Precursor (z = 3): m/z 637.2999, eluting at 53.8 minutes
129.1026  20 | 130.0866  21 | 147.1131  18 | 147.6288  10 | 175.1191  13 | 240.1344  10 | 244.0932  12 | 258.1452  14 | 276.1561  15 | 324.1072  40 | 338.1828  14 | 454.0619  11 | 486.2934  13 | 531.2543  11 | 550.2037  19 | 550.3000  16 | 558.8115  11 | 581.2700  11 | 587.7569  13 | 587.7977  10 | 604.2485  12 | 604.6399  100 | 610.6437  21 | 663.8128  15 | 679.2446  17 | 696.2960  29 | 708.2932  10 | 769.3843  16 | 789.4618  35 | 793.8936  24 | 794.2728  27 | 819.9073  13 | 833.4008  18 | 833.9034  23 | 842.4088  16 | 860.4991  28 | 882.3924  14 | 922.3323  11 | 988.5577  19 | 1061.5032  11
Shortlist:
#1 RS[+79.9663]PEEDQQAFRPLEK, 99%
Modified residues: phosphorylation on S2 | Chemical formula: C78H125N24O30P | Precursor error: +2.5 ppm | Explained intensity: 75% | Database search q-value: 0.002 | Protein: Nestin (Nes, Q6P5H2) | Species: Mus musculus | Neutral mass: 1908.878 Da | Specificity: one end was not made by the enzyme | Residues the ladder does not order: R1-S2, P3-E4, F10-R11, P12-L13
Peak annotations: y(1)-H2O at 129.10, y(1)-NH3 at 130.09, y(1) at 147.11, internal-DQ at 244.09, y(2)-H2O at 258.15, y(2) at 276.16, b(2) at 324.11, y(4) at 486.29, b(4) at 550.20, y(9)-NH3++ at 550.30, y(9)++ at 558.81, b(5)-H3PO4 at 581.27, parent-H3PO4+++ at 604.64, b(11)-H3PO4++ at 663.81, b(5) at 679.24, b(6)-H3PO4 at 696.30, y(6) at 789.46, y(13)++ at 793.89, b(6) at 794.27, b(14)-H3PO4++ at 833.40, b(14)-H3PO4++ isotope at 833.90, y(7) at 860.50, b(14)++ at 882.39, b(7) at 922.33, y(8) at 988.56

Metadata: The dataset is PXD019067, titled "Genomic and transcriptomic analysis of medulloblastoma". This one is from Mus musculus. Experimental condition: material: cerebellar neural progenitor cells (primary culture); extract: phosphopeptides. Proteolysis was carried out with trypsin. The mass spectrometer was LTQ Orbitrap Elite.